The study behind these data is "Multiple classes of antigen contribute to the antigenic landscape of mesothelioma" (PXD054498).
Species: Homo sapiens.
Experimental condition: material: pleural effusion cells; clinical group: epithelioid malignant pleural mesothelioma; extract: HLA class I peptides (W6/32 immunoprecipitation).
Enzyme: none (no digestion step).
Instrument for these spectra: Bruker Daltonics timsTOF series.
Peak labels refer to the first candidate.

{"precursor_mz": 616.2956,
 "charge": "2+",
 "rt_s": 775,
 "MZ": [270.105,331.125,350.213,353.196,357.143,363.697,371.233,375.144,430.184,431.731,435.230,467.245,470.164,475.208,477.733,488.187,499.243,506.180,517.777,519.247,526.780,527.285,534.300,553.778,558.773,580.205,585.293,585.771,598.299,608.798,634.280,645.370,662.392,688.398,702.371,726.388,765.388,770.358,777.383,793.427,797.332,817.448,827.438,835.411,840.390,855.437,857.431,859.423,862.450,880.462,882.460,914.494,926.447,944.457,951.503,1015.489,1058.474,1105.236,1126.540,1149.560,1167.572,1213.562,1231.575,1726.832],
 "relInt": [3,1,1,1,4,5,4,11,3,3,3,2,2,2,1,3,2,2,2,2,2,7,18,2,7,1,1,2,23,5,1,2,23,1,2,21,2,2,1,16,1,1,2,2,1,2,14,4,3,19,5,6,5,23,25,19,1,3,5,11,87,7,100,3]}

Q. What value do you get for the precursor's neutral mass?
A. Using (m/z − 1.00728) × 2, the mass is 1230.577 Da.

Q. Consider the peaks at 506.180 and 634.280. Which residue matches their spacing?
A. Peak-to-peak difference 128.100; matches lysine (K), residue mass 128.095.

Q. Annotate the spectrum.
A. 435.23 y3 +IM[Oxidation]R; 598.30 y4 +Y; 726.39 y5 +K; 363.70 y5^2; 857.43 y6 +M; 944.46 y7 +S; 1015.49 y8 +A; 558.77 y9^2 +T; 375.14 b4; 506.18 b5 +M; 634.28 b6 +K; 797.33 b7 +Y; 371.23 y3-64; 534.30 y4-64; 662.39 y5-64; 793.43 y6-64; 840.39 y6-17; 880.46 y7-64; 926.45 y7-18; 951.50 y8-64; 499.24 y8-18^2; 526.78 y9-64^2; 270.11 b3-18; 357.14 b4-18; 488.19 b5-18; 1231.58 parent

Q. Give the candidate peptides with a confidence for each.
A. DTASMKYIM[Oxidation]R (confidence 99%)